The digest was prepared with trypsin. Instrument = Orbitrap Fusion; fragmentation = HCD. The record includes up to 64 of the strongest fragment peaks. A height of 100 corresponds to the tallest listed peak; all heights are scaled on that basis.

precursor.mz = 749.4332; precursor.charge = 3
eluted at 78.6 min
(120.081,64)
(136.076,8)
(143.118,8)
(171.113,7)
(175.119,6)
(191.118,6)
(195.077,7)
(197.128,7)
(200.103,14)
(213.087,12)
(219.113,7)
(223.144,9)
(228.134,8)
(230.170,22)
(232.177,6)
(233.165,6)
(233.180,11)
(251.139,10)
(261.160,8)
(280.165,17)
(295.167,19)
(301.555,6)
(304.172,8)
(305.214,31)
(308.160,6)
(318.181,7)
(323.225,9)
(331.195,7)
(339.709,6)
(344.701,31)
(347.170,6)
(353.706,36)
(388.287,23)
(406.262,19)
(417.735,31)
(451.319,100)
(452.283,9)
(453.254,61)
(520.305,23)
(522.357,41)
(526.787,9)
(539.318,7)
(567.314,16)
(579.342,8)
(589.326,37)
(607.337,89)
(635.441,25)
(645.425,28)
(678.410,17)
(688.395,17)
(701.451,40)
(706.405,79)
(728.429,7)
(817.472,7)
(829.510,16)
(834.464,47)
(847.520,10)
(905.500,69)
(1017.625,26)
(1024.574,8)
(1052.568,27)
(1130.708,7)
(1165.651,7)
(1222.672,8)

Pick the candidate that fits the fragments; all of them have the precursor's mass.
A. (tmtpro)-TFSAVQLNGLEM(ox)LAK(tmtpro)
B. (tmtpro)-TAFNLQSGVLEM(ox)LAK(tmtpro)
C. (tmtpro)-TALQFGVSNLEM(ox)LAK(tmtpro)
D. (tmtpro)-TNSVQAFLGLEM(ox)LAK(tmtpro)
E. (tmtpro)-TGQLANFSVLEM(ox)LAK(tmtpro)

D

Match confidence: 90%
Matched peaks:
451.319: y1 +K(tmtpro)
522.357: y2 +A
635.441: y3 +L
406.262: b1 +(tmtpro)-T
520.305: b2 +N
607.337: b3 +S
706.405: b4 +V
834.464: b5 +Q
905.500: b6 +A
1052.568: b7 +F
1165.651: b8 +L
1222.672: b9 +G
847.520: y5-CH4SO
1017.625: y7-CH4SO
1130.708: y8-CH4SO
589.326: b3-H2O
688.395: b4-H2O
579.342: a3
678.410: a4
1024.574: a7
143.118: int LG-CO
171.113: int LG
191.118: int AF-CO
200.103: int QA
219.113: int AF
228.134: int VQ
233.165: int FL-CO
261.160: int FL
318.181: int FLG
347.170: int QAF
120.081: immonium F
305.214: intact tag